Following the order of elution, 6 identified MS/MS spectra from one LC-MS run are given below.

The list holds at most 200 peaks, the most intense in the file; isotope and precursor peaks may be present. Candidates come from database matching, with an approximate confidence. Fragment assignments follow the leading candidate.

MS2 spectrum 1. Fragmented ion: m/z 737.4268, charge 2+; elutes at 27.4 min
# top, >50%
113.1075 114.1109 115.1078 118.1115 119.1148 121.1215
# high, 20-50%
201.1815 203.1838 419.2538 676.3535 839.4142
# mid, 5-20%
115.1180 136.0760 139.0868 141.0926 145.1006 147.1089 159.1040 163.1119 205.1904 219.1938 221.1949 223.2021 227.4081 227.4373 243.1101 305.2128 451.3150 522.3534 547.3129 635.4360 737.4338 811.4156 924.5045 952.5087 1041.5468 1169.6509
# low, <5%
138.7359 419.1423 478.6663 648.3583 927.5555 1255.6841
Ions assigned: 451.3150 y1; 522.3534 y2; 635.4360 y3; 419.2538 b1; 547.3129 b2; 676.3535 b3; 839.4142 b4; 952.5087 b5; 648.3583 a3; 924.5045 a5; 136.0760 immonium Y; 305.2128 tag ion; 113.1075 reporter; 114.1109 reporter; 115.1078 reporter; 115.1180 reporter; 118.1115 reporter; 119.1148 reporter; 121.1215 reporter
Match: [+304.2054]-NQEYIAK[+304.2054] - almost certain, 99%
Mods: an iTRAQ 8-plex tag on the N-terminus and an iTRAQ 8-plex tag on K7; Molecular formula: C52[13C]14H108N16[15N]2O19; Calculated mass: 1472.8449 Da; Intensity explained: 73%; Order not fixed by the main ion series: none

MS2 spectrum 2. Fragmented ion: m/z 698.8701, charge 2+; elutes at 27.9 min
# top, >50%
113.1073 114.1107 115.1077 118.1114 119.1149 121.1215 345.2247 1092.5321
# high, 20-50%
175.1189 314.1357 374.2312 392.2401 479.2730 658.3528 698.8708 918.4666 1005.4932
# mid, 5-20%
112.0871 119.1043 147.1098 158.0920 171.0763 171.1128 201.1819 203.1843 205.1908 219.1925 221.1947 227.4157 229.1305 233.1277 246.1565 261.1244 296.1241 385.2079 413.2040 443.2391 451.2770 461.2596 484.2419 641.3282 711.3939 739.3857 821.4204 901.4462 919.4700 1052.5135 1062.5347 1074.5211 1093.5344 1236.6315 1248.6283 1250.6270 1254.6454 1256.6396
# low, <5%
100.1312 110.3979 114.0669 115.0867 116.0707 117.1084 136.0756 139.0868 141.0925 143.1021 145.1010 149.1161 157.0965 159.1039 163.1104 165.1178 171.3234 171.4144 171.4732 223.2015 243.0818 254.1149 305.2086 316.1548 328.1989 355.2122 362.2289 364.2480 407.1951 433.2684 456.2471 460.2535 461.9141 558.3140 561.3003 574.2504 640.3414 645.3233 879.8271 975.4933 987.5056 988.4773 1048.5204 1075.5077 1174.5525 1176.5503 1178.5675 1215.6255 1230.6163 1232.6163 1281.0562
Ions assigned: 175.1189 y1; 246.1565 y2; 345.2247 y3; 460.2535 y4; 561.3003 y5; 658.3528 y6; 821.4204 y7; 918.4666 y8; 1005.4932 y9; 392.2401 b1; 479.2730 b2; 739.3857 b4; 1052.5135 b7; 158.0920 y1-17; 229.1305 y2-17; 328.1989 y3-17; 640.3414 y6-18; 641.3282 y6-17; 901.4462 y8-17; 987.5056 y9-18; 988.4773 y9-17; 461.2596 b2-18; 558.3140 b3-18; 364.2480 a1; 451.2770 a2; 711.3939 a4; 698.8708 p^2+; 171.1128 int(VA); 233.1277 int(PY-28); 261.1244 int(PY); 296.1241 int(PTD-18); 314.1357 int(PTD); 413.2040 int(PTDV); 484.2419 int(PTDVA); 574.2504 int(PYPTD); 112.0871 immonium R-17; 136.0756 immonium Y; 113.1073 reporter; 114.1107 reporter; 115.1077 reporter; 117.1084 reporter; 118.1114 reporter; 119.1043 reporter; 119.1149 reporter; 121.1215 reporter; 919.4700 y8 M+1
Match: [+304.2054]-SSPYPTDVAR - almost certain, 99%
Mods: an iTRAQ 8-plex tag on the N-terminus; Molecular formula: C54[13C]7H97N16[15N]O20; Calculated mass: 1395.7301 Da; Intensity explained: 71%; Order not fixed by the main ion series: none

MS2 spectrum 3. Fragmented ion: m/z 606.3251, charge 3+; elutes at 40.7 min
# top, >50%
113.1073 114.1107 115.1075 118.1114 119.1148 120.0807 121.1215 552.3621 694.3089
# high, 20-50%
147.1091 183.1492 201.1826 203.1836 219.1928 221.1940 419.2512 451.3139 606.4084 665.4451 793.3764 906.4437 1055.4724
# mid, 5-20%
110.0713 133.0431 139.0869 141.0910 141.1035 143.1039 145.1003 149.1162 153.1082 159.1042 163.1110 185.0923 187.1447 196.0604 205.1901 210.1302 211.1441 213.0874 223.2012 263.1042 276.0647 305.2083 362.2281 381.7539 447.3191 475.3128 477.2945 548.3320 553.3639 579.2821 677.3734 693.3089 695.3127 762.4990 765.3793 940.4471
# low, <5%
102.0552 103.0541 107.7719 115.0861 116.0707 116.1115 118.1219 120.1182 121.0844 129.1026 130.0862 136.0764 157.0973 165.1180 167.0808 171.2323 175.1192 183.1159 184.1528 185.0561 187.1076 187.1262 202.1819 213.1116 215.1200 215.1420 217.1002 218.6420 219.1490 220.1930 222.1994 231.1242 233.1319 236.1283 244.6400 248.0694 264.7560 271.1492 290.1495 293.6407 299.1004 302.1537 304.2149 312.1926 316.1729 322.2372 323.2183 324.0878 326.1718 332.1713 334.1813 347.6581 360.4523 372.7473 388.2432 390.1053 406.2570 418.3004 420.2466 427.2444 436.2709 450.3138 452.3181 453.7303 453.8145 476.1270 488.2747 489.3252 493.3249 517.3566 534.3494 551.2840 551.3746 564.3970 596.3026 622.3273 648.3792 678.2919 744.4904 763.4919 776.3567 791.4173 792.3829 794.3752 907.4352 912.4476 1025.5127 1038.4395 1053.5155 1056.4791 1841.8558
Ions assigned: 451.3139 y1; 552.3621 y2; 665.4451 y3; 762.4990 y4; 381.7539 y4^2+; 419.2512 b1; 579.2821 b2; 694.3089 b3; 793.3764 b4; 940.4471 b5; 1055.4724 b6; 534.3494 y2-18; 744.4904 y4-18; 372.7473 y4-18^2+; 776.3567 b4-17; 1038.4395 b6-17; 551.2840 a2; 765.3793 a4; 912.4476 a5; 326.1718 int(DPI); 133.0431 immonium C(cam); 305.2083 tag ion; 113.1073 reporter; 114.1107 reporter; 115.1075 reporter; 116.1115 reporter; 118.1114 reporter; 118.1219 reporter; 119.1148 reporter; 120.1182 reporter; 121.1215 reporter; 452.3181 y1 M+1; 553.3639 y2 M+1; 695.3127 b3 M+1; 794.3752 b4 M+1; 1056.4791 b6 M+1
Match: [+304.2054]-NC[+57.0215]DVFDPITK[+304.2054] - almost certain, 99%
Mods: an iTRAQ 8-plex tag on the N-terminus, carbamidomethylation on C2 and an iTRAQ 8-plex tag on K10; Molecular formula: C66[13C]14H129N19[15N]2O24S; Calculated mass: 1815.9650 Da; Intensity explained: 53%; Source protein: Influenza virus NS1A binding protein (IVNS1ABP, A0A8C2Y4G3); Order not fixed by the main ion series: none

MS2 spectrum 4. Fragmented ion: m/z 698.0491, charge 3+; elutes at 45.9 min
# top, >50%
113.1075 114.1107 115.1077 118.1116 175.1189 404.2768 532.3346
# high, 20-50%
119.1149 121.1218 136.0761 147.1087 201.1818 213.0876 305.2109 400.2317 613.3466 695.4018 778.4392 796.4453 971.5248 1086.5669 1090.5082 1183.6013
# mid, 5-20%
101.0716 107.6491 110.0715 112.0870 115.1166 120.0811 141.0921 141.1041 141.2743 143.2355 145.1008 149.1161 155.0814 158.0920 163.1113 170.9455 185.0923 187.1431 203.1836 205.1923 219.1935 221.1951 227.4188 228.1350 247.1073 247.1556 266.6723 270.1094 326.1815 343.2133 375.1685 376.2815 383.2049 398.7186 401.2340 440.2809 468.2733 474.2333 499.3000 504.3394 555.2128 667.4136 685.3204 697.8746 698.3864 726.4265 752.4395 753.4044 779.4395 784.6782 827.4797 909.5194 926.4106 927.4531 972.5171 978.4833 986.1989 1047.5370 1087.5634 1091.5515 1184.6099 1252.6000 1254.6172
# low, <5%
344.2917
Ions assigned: 175.1189 y1; 343.2133 y3; 400.2317 y4; 499.3000 y5; 613.3466 y6; 726.4265 y7; 827.4797 y8; 971.5248 y10; 1086.5669 y11; 1183.6013 y12; 404.2768 b1; 532.3346 b2; 695.4018 b3; 796.4453 b4; 909.5194 b5; 158.0920 y1-17; 326.1815 y3-17; 383.2049 y4-17; 778.4392 b4-18; 376.2815 a1; 504.3394 a2; 667.4136 a3; 155.0814 int(GP); 185.0923 int(PD-28); 213.0876 int(PD); 228.1350 int(LN); 270.1094 int(PDG); 101.0716 immonium Q; 112.0870 immonium R-17; 136.0761 immonium Y; 305.2109 tag ion; 113.1075 reporter; 114.1107 reporter; 115.1077 reporter; 115.1166 reporter; 118.1116 reporter; 119.1149 reporter; 121.1218 reporter; 401.2340 y4 M+1; 779.4395 b4-18 M+1; 1087.5634 y11 M+1; 1184.6099 y12 M+1
Match: [+304.2054]-VQYTLPDGSTLNVGPAR - almost certain, 99%
Mods: an iTRAQ 8-plex tag on the N-terminus; Molecular formula: C85[13C]7H150N25[15N]O29; Calculated mass: 2091.1267 Da; Intensity explained: 72%; Source protein: Actin related protein 1B (ACTR1B, A0A452FL06); Order not fixed by the main ion series: G8-S9, P15-A16

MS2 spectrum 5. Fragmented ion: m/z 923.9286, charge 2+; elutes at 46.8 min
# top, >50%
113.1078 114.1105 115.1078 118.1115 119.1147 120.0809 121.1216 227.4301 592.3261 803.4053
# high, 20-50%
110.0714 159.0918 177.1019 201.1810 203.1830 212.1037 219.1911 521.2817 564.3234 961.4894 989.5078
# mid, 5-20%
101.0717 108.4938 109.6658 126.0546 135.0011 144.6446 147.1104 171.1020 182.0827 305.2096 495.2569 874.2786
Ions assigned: 182.0827 y1; 521.2817 b2; 592.3261 b3; 803.4053 b5; 989.5078 b6; 564.3234 a3; 212.1037 int(PN); 101.0717 immonium Q; 159.0918 immonium W; 113.1078 reporter; 114.1105 reporter; 115.1078 reporter; 118.1115 reporter; 119.1147 reporter; 121.1216 reporter
Match: [+304.2054]-SEAPNWAAQDSGFY - highly likely, 90%
Mods: an iTRAQ 8-plex tag on the N-terminus; Molecular formula: C76[13C]7H115N20[15N]O27; Calculated mass: 1845.8476 Da; Intensity explained: 62%; Source protein: Eukaryotic translation initiation factor 3 subunit E (EIF3E, A0A8C2R2N2); Order not fixed by the main ion series: S1-E2, P4-N5, A7-F13

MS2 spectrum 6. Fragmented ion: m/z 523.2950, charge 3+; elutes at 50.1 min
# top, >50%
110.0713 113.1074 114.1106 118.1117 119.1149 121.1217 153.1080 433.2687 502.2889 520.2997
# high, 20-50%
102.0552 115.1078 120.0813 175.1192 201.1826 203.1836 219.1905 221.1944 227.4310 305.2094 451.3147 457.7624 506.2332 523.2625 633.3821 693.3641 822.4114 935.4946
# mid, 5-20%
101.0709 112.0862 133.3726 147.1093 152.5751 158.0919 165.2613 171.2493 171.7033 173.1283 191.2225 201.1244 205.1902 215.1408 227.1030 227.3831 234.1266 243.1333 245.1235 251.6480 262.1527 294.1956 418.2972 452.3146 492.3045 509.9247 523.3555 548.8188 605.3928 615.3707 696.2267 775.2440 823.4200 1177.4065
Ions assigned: 175.1192 y1; 262.1527 y2; 693.3641 y6; 822.4114 y7; 935.4946 y8; 433.2687 b1; 520.2997 b2; 633.3821 b3; 158.0919 y1-17; 245.1235 y2-17; 506.2332 y4-17; 502.2889 b2-18; 615.3707 b3-18; 492.3045 a2; 605.3928 a3; 173.1283 int(SI-28); 201.1244 int(SI); 243.1333 int(LE); 101.0709 immonium Q; 102.0552 immonium E; 112.0862 immonium R-17; 305.2094 tag ion; 113.1074 reporter; 114.1106 reporter; 115.1078 reporter; 118.1117 reporter; 119.1149 reporter; 121.1217 reporter; 823.4200 y7 M+1
Match: [+304.2054]-QSILEGLNFSR - almost certain, 99%
Mods: an iTRAQ 8-plex tag on the N-terminus; Molecular formula: C62[13C]7H114N19[15N]O21; Calculated mass: 1566.8673 Da; Intensity explained: 58%; Order not fixed by the main ion series: G6-F9

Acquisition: Sample source (organism): Capra hircus. The study compares ovarian protein abundance between prepubertal and pubertal goats of an indigenous breed to find proteins linked to puberty onset. Left ovaries from three prepubertal and three pubertal goats were labelled with iTRAQ, pooled and analysed together by LC-MS/MS. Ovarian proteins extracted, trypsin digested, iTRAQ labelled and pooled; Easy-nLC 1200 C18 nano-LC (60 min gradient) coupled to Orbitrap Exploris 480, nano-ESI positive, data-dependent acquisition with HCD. Sample conditions: strain: Anhui white goat; material: ovary; itraq mix: prepubertal and pubertal ovaries. enzyme=trypsin.